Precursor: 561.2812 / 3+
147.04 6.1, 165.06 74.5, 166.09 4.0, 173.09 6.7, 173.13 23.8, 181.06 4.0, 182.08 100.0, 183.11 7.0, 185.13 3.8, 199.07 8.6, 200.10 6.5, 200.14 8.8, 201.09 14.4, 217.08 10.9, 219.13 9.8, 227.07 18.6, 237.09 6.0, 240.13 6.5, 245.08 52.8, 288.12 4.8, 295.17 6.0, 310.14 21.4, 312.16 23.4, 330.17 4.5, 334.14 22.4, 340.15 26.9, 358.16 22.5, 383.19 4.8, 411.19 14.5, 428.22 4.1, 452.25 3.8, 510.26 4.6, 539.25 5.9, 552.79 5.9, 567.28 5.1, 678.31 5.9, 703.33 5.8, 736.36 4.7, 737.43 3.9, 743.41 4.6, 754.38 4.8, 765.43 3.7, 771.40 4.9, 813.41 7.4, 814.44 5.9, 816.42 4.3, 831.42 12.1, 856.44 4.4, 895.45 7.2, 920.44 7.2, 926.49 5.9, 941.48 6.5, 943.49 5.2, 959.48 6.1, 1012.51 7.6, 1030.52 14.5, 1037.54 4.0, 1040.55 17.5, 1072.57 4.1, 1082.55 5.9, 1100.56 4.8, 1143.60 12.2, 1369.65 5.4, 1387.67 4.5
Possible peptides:
- EDIAQKSKAEAESLY (very likely, 90%)
Elemental formula: C72H116N18O28
Calculated mass: 1680.8206 Da
Precursor error: +0.7 ppm
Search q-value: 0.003
Organism: Homo sapiens
Precursor neutral mass: 1680.822 Da
Residues whose order the peaks leave open: E1-D2, A4-E10, A11-S13
Annotation:
147.04 6.1 unknown, 165.06 74.5 unknown, 166.09 4.0 unknown, 173.09 6.7 unknown, 173.13 23.8 unknown, 181.06 4.0 unknown, 182.08 100.0 y1, 183.11 7.0 unknown, 185.13 3.8 unknown, 199.07 8.6 unknown, 200.10 6.5 unknown, 200.14 8.8 unknown, 201.09 14.4 unknown, 217.08 10.9 a2, 219.13 9.8 unknown, 227.07 18.6 b2-H2O, 237.09 6.0 unknown, 240.13 6.5 unknown, 245.08 52.8 b2, 288.12 4.8 int(AES), 295.17 6.0 y2, 310.14 21.4 unknown, 312.16 23.4 unknown, 330.17 4.5 a3, 334.14 22.4 unknown, 340.15 26.9 b3-H2O, 358.16 22.5 b3, 383.19 4.8 unknown, 411.19 14.5 b4-H2O, 428.22 4.1 int(DIAQ), 452.25 3.8 unknown, 510.26 4.6 unknown, 539.25 5.9 b5-H2O, 552.79 5.9 unknown, 567.28 5.1 unknown, 678.31 5.9 unknown, 703.33 5.8 unknown, 736.36 4.7 unknown, 737.43 3.9 unknown, 743.41 4.6 unknown, 754.38 4.8 b7-H2O, 765.43 3.7 unknown, 771.40 4.9 unknown, 813.41 7.4 unknown, 814.44 5.9 unknown, 816.42 4.3 unknown, 831.42 12.1 unknown, 856.44 4.4 unknown, 895.45 7.2 unknown, 920.44 7.2 unknown, 926.49 5.9 unknown, 941.48 6.5 unknown, 943.49 5.2 unknown, 959.48 6.1 unknown, 1012.51 7.6 unknown, 1030.52 14.5 unknown, 1037.54 4.0 unknown, 1040.55 17.5 unknown, 1072.57 4.1 a10, 1082.55 5.9 b10-H2O, 1100.56 4.8 b10, 1143.60 12.2 unknown, 1369.65 5.4 b13-H2O, 1387.67 4.5 b13

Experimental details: The origin of the sample is Caenorhabditis elegans. Digestion enzyme: chymotrypsin.